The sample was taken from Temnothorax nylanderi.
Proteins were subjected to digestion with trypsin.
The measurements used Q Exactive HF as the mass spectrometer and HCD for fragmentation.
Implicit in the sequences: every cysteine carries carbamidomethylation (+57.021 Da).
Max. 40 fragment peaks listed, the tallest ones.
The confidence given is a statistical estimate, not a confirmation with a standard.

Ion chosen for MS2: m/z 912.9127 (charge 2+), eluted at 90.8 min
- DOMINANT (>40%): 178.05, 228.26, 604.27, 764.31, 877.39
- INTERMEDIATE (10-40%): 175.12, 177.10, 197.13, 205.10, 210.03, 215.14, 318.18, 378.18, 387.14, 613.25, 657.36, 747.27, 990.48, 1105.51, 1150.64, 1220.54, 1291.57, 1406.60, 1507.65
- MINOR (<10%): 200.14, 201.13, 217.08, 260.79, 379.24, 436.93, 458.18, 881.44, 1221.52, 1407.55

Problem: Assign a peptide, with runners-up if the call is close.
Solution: GFITDADDIICPECAK
Match probability: 99%
Lower-ranked matches: n/a

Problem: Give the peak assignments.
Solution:
378.18  y3
604.27  y5
764.31  y6
877.39  y7
990.48  y8
1105.51  y9
1220.54  y10
1291.57  y11
1406.60  y12
1507.65  y13
205.10  b2
318.18  b3
200.14  y2-H2O
201.13  y2-NH3
747.27  y6-NH3
177.10  a2
197.13  internal-IT-H2O
215.14  internal-IT
217.08  internal-TD
387.14  internal-CPE
458.18  internal-PECA